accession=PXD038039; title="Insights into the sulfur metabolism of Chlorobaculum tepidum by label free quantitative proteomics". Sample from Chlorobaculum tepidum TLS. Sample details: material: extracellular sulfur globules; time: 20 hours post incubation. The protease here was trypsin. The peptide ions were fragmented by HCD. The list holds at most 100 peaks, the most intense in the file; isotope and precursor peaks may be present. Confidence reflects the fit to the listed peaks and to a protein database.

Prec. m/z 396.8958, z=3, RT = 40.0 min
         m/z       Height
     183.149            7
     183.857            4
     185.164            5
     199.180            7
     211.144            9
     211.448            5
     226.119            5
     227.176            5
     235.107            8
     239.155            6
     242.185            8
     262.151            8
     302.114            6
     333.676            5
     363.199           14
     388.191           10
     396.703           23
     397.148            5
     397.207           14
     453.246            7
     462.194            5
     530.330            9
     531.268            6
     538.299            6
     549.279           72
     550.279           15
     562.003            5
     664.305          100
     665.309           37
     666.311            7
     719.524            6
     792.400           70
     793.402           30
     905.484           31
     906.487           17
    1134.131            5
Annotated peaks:
262.15 y2
363.20 y3
549.28 y4
664.31 y5
792.40 y6
905.48 y7
453.25 y7^2
538.30 y9^2
531.27 y4-H2O
388.19 y6-NH3^2
199.18 II-CO internal
227.18 II internal
242.19 IK internal
302.11 DW internal
550.28 y4 M+1
665.31 y5 M+1
666.31 y5 M+2
793.40 y6 M+1
906.49 y7 M+1
Top candidate: LGIIKDWTSR
Estimated confidence: 99%
Formula: C54H89N15O15
Calculated monoisotopic mass: 1187.6663 Da
Explained intensity: 79%
Backbone bonds with an ion: 7 of 9
Protein match: Small ribosomal subunit protein uS3 (rpsC, Q8KAH8)
Location: 12-21
Measured neutral mass: 1187.666 Da